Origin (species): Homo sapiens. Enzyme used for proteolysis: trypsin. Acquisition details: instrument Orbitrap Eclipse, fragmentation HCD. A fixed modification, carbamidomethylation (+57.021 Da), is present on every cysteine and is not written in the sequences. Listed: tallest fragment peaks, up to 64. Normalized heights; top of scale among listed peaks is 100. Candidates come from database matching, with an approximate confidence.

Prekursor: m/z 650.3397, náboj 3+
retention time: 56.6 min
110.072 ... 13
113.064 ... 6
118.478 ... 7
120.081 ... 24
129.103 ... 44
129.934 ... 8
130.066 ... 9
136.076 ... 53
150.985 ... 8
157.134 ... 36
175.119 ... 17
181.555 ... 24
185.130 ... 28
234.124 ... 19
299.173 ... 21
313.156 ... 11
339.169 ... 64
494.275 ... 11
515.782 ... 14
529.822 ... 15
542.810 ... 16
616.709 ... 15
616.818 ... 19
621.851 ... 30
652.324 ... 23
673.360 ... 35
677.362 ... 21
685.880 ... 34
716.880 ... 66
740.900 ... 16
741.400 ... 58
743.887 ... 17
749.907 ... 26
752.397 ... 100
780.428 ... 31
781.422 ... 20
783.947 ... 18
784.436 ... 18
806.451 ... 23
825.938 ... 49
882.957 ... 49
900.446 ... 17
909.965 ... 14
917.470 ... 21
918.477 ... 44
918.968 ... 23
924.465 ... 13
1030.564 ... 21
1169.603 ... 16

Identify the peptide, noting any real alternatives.
LANFASLSDLHKFCLGR - 99%

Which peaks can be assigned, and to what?
175.12  y1
652.32  y5
780.43  y6
917.47  y7
1030.56  y8
515.78  y8^2
616.82  y10^2
673.36  y11^2
716.88  y12^2
752.40  y13^2
825.94  y14^2
882.96  y15^2
918.48  y16^2
185.13  b2
299.17  b3
1169.60  b11
900.45  y7-NH3
743.89  y13-NH3^2
909.97  y16-NH3^2
157.13  a2
494.28  DLHK internal
110.07  Imm-H
120.08  Imm-F

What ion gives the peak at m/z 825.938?
m/z 825.938 is y14^2: the last 14 residues (FASLSDLHKFCLGR), charge 2+.

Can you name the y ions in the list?
y1, y5, y6, y7, y8, y10, y11, y12, y13, y14, y15 and y16.

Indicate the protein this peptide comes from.
Acyl-coenzyme A diphosphatase NUDT19 (NUDT19, A8MXV4), residues 267 to 283.